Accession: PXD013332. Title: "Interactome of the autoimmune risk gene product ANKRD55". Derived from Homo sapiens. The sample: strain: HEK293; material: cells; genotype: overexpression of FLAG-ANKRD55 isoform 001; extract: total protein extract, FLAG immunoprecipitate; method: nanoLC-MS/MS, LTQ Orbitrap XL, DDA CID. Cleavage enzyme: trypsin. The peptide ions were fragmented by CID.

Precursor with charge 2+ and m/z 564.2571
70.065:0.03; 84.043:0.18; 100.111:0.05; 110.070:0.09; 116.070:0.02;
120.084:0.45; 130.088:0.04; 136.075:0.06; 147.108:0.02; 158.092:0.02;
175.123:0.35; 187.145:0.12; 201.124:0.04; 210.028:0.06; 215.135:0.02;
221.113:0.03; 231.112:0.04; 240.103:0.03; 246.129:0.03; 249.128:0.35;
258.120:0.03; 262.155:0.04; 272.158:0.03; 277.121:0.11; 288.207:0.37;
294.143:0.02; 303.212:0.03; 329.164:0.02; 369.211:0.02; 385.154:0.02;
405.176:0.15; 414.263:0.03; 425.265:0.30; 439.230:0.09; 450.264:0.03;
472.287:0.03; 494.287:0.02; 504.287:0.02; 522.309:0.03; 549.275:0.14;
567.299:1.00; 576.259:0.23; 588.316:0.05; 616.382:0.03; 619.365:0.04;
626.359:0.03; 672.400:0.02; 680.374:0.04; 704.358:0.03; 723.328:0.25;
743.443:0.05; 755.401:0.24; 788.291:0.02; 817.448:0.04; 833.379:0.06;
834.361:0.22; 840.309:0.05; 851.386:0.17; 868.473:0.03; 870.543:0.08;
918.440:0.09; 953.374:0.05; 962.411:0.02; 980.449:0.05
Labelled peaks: 175.123 = y1 +R, 288.207 = y2 +L, 425.265 = y3 +H, 576.259 = y4 +C(triox), 723.328 = y5 +F, 851.386 = y6 +Q, 980.449 = y7 +E, 277.121 = b2 +FE, 405.176 = b3 +Q, 840.309 = b6 +FC(triox)H, 953.374 = b7 +L, 158.092 = y1-NH3, 834.361 = y6-NH3, 962.411 = y7-H2O, 249.128 = a2, 84.043 = immonium E-H2O, 110.070 = immonium H, 120.084 = immonium F
Match: FEQFC(triox)HLR
Match probability: 90%
Mods: trioxidation on C5
Monoisotopic mass: 1126.4866 Da
Share of listed intensity explained: 53%
Bond coverage: 7 of 7
Organism: Homo sapiens
Stretches of unproven order: none